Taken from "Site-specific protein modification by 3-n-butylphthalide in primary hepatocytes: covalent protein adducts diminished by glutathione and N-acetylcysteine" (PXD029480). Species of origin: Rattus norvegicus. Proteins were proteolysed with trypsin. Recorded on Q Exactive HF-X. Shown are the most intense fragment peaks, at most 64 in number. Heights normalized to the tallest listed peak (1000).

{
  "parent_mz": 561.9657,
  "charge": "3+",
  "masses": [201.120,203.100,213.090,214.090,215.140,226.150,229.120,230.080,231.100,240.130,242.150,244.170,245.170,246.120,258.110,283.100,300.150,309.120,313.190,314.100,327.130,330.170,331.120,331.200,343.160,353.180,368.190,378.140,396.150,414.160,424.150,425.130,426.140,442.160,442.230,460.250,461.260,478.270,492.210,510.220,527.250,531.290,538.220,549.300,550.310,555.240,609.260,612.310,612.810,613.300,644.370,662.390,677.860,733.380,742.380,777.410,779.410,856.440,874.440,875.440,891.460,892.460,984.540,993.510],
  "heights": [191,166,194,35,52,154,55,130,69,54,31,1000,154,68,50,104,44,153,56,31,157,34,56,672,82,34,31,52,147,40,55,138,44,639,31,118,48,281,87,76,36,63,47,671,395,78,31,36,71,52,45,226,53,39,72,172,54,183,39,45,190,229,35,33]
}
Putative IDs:
* TVELQEKPDLAESPK (near certain)
Elemental formula: C73H122N18O27
Calculated monoisotopic mass: 1682.8727 Da
Mass error: +1.5 ppm
Share of listed intensity explained: 30%
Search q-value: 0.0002
Measured neutral mass: 1682.875 Da
Order not shown by the fragments: T1-V2, L4-E6, P8-D9, L10-E12, P14-K15
Annotated peaks: 201.120 [b2]; 244.170 [y2]; 313.190 [y3-H2O]; 330.170 [b3]; 331.200 [y3]; 442.230 [y4-H2O]; 612.310 [y11-H2O++]; 612.810 [y11-NH3++]; 644.370 [y6]; 677.860 [y12++]; 733.380 [y13-H2O++]; 742.380 [y13++]; 856.440 [y8]; 984.540 [y9]